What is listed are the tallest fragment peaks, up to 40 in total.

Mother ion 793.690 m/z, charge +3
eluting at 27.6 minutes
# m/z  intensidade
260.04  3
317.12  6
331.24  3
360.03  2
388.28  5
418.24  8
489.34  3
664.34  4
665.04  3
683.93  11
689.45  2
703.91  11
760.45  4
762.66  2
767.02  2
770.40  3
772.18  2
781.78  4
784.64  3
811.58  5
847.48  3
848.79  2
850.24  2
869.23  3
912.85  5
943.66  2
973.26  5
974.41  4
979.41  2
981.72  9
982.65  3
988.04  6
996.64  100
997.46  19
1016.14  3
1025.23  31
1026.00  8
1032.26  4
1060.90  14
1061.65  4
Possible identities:
#1 (cam)-SDGAPASDSKPSSGGSSSAEAAPSSK (unlikely, 35%)
Assigned peaks:
996.64 → y22^2
1060.90 → y24^2
703.91 → y16^2
981.72 → b22^2
418.24 → y4
317.12 → b3
811.58 → y18^2
388.28 → b4
760.45 → y8
1032.26 → y23^2
260.04 → b2
847.48 → y9
489.34 → y5
767.02 → b17^2
689.45 → y7

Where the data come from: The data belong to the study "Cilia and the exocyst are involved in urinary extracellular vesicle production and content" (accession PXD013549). The analysed material came from Canis lupus familiaris. The proteins had been digested by trypsin. Data were collected on LTQ Orbitrap Elite. Low-resolution MS/MS; allow 0.5 m/z on fragment masses.